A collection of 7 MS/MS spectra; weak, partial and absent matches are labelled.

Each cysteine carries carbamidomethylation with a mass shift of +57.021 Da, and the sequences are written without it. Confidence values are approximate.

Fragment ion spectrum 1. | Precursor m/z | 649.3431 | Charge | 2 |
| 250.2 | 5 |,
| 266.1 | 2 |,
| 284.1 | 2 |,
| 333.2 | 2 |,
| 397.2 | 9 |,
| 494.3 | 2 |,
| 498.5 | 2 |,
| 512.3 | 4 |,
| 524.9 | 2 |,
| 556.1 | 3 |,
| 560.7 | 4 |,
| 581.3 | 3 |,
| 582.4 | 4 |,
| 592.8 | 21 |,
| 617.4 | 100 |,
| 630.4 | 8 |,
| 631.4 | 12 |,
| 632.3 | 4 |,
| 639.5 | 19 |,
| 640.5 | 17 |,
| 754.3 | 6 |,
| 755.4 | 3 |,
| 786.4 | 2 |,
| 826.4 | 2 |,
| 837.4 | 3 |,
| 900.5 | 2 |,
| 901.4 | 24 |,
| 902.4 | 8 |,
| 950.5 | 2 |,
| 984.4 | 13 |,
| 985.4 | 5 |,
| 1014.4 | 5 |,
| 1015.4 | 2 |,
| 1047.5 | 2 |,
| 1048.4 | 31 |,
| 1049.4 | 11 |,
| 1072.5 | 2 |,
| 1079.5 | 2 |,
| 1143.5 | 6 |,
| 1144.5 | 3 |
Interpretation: IK(+8)M(ox)FNQDIEK(+8) (0.99)
Assigned peaks: 284.1 = y(2); 512.3 = y(4); 754.3 = y(6); 1048.4 = y(8); 524.9 = y(8)^2; 592.8 = y(9)^2; 250.2 = b(2); 786.4 = b(6); 1014.4 = b(8); 1143.5 = b(9); 266.1 = y(2)-H2O; 494.3 = y(4)-H2O; 397.2 = y(3) or b(3); 901.4 = y(7) or b(7); 755.4 = y(6) iso1; 1015.4 = b(8) iso1; 1049.4 = y(8) iso1; 1144.5 = b(9) iso1

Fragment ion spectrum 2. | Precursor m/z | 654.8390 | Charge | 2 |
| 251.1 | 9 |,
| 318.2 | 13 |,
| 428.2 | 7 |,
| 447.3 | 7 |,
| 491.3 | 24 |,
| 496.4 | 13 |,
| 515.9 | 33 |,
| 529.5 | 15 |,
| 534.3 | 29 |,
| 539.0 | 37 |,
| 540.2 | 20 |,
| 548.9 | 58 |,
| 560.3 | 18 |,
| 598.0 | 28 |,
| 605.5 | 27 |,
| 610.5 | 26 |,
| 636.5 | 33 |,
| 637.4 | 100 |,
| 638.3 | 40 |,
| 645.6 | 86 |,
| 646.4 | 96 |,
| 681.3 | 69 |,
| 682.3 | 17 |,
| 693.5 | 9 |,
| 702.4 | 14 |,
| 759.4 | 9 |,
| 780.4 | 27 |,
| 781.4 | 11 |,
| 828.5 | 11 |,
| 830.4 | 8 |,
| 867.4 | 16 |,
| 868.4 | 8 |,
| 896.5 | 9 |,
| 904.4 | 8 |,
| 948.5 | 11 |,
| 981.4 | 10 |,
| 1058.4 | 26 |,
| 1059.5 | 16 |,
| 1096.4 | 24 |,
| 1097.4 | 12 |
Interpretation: LHDLYWQAMK(+4) (0.30)
Assigned peaks: 830.4 = y(6); 1058.4 = y(8); 251.1 = b(2); 828.5 = b(6); 645.6 = precursor-H2O^2; 1059.5 = y(8) iso1

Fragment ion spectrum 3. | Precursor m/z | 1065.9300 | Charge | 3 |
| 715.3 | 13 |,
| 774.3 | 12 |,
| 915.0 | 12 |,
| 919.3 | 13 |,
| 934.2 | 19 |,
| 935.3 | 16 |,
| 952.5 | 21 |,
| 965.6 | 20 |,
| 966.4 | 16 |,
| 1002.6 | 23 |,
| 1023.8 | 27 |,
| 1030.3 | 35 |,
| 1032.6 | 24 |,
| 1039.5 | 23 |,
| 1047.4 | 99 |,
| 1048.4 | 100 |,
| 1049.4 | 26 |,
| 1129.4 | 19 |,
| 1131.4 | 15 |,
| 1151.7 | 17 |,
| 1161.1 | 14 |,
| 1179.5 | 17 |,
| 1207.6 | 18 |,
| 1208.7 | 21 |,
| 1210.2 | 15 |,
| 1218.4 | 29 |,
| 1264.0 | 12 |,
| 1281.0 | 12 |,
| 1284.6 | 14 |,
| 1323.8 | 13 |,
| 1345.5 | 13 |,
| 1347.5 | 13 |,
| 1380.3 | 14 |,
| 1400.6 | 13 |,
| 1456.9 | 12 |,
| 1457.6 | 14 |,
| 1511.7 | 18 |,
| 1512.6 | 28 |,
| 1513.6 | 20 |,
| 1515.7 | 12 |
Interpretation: LKGPPHKCALIFADNSGIDIILGVFPFVR via the M+1 peak (0.50); VLLPVWEAEGLGLRVGAAGPAPGTGSGPLRAAR (0.10)
Assigned peaks under the best match: 1047.4 = y(19)^2; 1400.6 = y(25)^2; 966.4 = y(26)^3; 1131.4 = b(21)^2

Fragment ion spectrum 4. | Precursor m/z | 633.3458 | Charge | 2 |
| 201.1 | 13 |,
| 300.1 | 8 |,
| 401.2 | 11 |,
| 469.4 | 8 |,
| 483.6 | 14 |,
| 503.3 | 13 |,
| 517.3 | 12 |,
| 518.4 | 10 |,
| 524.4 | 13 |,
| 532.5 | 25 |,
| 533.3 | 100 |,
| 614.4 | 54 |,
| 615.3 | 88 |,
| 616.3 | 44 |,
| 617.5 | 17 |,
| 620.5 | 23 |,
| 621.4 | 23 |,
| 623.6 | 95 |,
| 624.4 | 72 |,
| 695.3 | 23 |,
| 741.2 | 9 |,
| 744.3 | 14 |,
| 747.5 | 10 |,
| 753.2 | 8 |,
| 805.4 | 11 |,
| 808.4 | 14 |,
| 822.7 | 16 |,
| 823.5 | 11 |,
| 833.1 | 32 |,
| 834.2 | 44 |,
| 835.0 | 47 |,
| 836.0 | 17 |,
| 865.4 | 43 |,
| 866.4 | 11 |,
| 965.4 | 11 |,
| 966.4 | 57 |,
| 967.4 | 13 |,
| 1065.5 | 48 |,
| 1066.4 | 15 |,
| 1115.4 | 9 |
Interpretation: TVVTGIEMFHK(+4) (0.99)
Assigned peaks: 695.3 = y(5); 808.4 = y(6); 865.4 = y(7); 966.4 = y(8); 1065.5 = y(9); 533.3 = y(9)^2; 201.1 = b(2); 300.1 = b(3); 401.2 = b(4); 1115.4 = b(10); 524.4 = y(9)-H2O^2; 866.4 = y(7) iso1; 967.4 = y(8) iso1; 1066.4 = y(9) iso1

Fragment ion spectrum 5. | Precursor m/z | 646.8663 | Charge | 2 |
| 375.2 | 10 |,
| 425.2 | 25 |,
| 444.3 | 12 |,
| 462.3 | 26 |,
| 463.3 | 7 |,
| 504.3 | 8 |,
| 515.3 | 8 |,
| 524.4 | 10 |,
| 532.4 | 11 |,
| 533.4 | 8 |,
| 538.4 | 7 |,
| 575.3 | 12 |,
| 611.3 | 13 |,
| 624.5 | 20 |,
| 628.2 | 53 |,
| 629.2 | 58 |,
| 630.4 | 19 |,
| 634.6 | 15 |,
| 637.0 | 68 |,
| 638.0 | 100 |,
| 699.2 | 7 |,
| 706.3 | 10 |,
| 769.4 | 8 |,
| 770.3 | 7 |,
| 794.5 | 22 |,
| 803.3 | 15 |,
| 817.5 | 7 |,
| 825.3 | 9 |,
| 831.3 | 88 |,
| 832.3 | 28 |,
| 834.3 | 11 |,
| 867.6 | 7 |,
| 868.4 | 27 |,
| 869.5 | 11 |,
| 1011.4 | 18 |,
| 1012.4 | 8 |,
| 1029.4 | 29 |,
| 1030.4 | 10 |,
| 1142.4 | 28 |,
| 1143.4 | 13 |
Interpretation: R(+6)FDVSGYPTLK(+4) (0.50); R(+6)FDVSGYPTIK(+4) (0.50)
Assigned peaks under the best match: 462.3 = y(4); 769.4 = y(7); 868.4 = y(8); 425.2 = b(3); 524.4 = b(4); 611.3 = b(5); 831.3 = b(7); 1029.4 = b(9); 515.3 = b(9)^2; 1142.4 = b(10); 444.3 = y(4)-H2O; 1011.4 = b(9)-H2O; 803.3 = a(7); 638.0 = precursor-H2O^2; 463.3 = y(4) iso1; 832.3 = b(7) iso1; 869.5 = y(8) iso1; 1030.4 = b(9) iso1; 1143.4 = b(10) iso1

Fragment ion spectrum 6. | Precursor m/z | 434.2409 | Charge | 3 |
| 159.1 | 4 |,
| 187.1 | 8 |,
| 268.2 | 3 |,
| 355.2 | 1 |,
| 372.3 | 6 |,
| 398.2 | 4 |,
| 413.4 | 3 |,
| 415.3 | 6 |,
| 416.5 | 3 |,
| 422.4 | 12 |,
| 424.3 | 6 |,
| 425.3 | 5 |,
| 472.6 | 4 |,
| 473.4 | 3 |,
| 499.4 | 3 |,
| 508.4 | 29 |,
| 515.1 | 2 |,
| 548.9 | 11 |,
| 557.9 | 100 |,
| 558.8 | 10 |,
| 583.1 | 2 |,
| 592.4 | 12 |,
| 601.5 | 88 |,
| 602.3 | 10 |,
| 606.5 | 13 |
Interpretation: VSVADHSLHLSK(+8) (0.90)
Assigned peaks: 355.2 = y(3); 415.3 = y(7)^2; 508.4 = y(9)^2; 557.9 = y(10)^2; 601.5 = y(11)^2; 187.1 = b(2); 499.4 = y(9)-H2O^2; 548.9 = y(10)-H2O^2; 592.4 = y(11)-H2O^2; 268.2 = b(3)-H2O; 159.1 = a(2)

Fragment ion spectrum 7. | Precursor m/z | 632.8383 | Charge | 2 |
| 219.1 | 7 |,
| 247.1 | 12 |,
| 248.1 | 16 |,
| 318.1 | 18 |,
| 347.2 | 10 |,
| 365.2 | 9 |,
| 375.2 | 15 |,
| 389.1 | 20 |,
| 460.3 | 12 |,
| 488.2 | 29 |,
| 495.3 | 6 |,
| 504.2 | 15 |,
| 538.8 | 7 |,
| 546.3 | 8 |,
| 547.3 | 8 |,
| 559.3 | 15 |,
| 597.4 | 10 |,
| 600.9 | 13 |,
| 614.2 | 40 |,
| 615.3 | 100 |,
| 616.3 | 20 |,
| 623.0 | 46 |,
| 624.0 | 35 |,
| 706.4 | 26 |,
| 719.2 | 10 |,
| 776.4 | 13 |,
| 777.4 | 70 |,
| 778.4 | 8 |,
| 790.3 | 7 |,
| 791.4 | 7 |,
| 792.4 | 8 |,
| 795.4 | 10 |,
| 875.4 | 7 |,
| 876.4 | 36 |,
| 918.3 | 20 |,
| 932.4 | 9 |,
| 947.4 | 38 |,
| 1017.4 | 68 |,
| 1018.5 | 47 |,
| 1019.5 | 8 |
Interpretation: M(ox)VAAVACAQVPK(+4) (0.99)
Assigned peaks: 248.1 = y(2); 347.2 = y(3); 546.3 = y(5); 706.4 = y(6); 777.4 = y(7); 876.4 = y(8); 947.4 = y(9); 247.1 = b(2); 318.1 = b(3); 389.1 = b(4); 488.2 = b(5); 559.3 = b(6); 719.2 = b(7); 790.3 = b(8); 918.3 = b(9); 1017.4 = b(10); 219.1 = a(2); 460.3 = a(5); 778.4 = y(7) iso1

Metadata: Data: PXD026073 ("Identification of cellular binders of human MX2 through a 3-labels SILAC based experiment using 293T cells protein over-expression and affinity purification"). Organism of origin: Homo sapiens. Peptides were produced with trypsin as the protease. Spectra were acquired on LTQ Orbitrap Velos. MS2 resolution: low (0.5 m/z tolerance).